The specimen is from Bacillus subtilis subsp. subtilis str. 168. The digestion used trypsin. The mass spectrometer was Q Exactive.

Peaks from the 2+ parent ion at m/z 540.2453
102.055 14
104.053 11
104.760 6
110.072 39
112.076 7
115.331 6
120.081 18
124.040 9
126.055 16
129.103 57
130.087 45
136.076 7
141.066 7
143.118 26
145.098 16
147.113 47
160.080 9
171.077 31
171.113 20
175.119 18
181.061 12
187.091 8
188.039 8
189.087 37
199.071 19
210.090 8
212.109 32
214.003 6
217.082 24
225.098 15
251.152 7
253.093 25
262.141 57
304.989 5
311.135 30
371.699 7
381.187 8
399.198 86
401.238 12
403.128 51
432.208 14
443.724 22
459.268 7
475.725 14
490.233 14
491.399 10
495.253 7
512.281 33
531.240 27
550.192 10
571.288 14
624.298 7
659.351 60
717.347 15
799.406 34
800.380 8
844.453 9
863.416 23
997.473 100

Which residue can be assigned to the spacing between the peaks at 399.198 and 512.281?
A residue mass of 113.084, that of leucine or isoleucine (L/I), matches the observed gap of 113.083.

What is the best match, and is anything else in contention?
  ESGM[Oxidation]FLHDK | almost certain

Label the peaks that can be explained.
102.055 = a1, 104.053 = immonium M, 110.072 = immonium H, 120.081 = immonium F, 129.103 = y1-H2O, 130.087 = y1-NH3, 147.113 = y1, 189.087 = a2, 199.071 = b2-H2O, 217.082 = b2, 225.098 = int(HD-CO), 251.152 = int(LH), 253.093 = int(HD), 262.141 = y2, 381.187 = y3-H2O, 399.198 = y3, 403.128 = b4-H2O, 432.208 = y7 2+, 443.724 = y8-CH4SO 2+, 475.725 = y8 2+, 495.253 = y4-NH3, 512.281 = y4, 531.240 = prec-H2O 2+, 550.192 = b5-H2O, 659.351 = y5, 799.406 = y7-CH4SO, 863.416 = y7